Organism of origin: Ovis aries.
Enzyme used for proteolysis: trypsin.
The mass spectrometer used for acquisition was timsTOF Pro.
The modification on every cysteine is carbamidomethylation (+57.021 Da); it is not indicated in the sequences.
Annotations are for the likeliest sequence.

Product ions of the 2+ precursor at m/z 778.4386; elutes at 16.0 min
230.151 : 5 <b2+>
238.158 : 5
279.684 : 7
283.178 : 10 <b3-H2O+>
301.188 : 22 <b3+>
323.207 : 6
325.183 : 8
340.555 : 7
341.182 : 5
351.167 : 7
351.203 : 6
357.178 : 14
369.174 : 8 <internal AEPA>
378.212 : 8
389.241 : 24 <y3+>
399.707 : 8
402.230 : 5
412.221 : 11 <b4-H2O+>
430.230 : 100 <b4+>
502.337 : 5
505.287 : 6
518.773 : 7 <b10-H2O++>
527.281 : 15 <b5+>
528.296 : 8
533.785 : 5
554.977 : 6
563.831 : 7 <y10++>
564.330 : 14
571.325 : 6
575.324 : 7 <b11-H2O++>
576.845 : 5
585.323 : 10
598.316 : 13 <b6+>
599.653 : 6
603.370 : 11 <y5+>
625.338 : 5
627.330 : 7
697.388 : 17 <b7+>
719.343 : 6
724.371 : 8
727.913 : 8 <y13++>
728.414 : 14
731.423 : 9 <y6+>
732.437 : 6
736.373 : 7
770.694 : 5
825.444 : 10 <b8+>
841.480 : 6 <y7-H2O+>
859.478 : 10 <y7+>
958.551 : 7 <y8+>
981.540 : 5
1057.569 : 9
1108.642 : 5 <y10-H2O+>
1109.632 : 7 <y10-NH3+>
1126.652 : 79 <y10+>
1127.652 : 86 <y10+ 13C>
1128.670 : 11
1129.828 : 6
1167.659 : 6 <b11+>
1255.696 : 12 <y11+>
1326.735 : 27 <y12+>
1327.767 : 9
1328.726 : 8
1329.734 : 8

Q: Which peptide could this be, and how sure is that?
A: TKAEPAVQQTLLEK 99%

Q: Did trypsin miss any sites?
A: The sequence shows 1: after K2.

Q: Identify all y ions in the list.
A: y3, y5, y6, y7, y8, y10, y11, y12 and y13.

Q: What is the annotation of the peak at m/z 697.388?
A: m/z 697.388 is due to b7+, that is, the first 7 residues (TKAEPAV), charge 1+.